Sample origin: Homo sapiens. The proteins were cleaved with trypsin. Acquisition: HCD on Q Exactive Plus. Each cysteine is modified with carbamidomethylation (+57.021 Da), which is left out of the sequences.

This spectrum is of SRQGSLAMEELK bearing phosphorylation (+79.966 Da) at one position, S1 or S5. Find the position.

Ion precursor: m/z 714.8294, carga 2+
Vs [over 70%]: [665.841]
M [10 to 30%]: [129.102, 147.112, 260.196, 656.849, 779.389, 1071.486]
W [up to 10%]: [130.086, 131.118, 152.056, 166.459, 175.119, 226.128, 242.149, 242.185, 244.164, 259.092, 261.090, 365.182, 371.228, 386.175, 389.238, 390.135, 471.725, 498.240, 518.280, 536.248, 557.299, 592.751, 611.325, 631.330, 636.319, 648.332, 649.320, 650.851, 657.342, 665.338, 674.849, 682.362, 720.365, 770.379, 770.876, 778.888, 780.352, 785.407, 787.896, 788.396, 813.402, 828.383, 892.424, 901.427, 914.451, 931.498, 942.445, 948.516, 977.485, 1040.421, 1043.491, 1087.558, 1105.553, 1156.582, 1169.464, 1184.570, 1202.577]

The position is S1, as in S(+79.97)RQGSLAMEELK. Placement on S1 fits y11^2 at 631.330 and y10 at 1105.553; placement on S5 does not.

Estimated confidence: very strong, 99%
Assignments: [(129.102, "y1-18"), (130.086, "y1-17"), (147.112, "y1"), (226.128, "b2-98"), (242.185, "y2-18"), (259.092, "EE internal"), (260.196, "y2"), (261.090, "ME internal"), (371.228, "y3-18"), (389.238, "y3"), (390.135, "MEE internal"), (471.725, "b9-98^2"), (498.240, "b5-98"), (518.280, "y4"), (536.248, "b10-98^2"), (611.325, "b6-98"), (631.330, "y11^2"), (649.320, "y5"), (665.841, "precursor-98^2"), (682.362, "b7-98"), (720.365, "y6"), (813.402, "b8-98"), (942.445, "b9-98"), (1040.421, "b9"), (1071.486, "b10-98"), (1105.553, "y10"), (1169.464, "b10"), (1184.570, "b11-98")]